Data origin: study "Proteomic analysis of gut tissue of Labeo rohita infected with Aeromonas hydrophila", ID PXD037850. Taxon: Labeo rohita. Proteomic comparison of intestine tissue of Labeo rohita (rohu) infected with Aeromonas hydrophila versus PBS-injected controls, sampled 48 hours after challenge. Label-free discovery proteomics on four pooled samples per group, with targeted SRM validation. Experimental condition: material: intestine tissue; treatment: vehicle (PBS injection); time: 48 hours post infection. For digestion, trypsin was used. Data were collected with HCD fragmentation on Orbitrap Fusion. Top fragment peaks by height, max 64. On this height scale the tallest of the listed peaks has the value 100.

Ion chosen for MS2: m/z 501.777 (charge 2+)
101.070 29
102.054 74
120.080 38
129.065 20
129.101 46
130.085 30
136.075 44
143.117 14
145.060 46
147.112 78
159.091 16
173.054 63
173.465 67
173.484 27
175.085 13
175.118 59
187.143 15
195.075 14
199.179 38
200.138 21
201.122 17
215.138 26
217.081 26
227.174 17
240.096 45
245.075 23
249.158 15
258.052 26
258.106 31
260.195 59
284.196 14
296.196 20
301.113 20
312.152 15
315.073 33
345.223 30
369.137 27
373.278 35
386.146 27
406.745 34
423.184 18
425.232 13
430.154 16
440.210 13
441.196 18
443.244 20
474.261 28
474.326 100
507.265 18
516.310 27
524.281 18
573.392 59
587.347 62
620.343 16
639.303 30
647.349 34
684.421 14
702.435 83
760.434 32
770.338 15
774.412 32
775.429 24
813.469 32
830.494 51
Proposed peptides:
1. (carb)-EQEVTLLK: fairly high
Theoretical neutral mass: 1001.5393 Da
Matched intensity: 43%
Bond coverage: 7 of 7
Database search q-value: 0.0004
From protein: Myosin-11-like isoform X1 (ROHU_015601, A0A498NNZ3)
Protein's organism: Labeo rohita
Observed mass: 1001.539 Da
Stretches of unproven order: none
Peaks accounted for: immonium Q = 101.070, immonium E = 102.054, y1-H2O = 129.101, y1-NH3 = 130.085, a1 = 145.060, y1 = 147.112, b1 = 173.054, y2 = 260.195, b2 = 301.113, y3 = 373.278, y7-H2O 2+ = 406.745, b3 = 430.154, internal-EVTL = 443.244, y4 = 474.326, y5 = 573.392, y6-H2O = 684.421, y6 = 702.435, y7-NH3 = 813.469, y7 = 830.494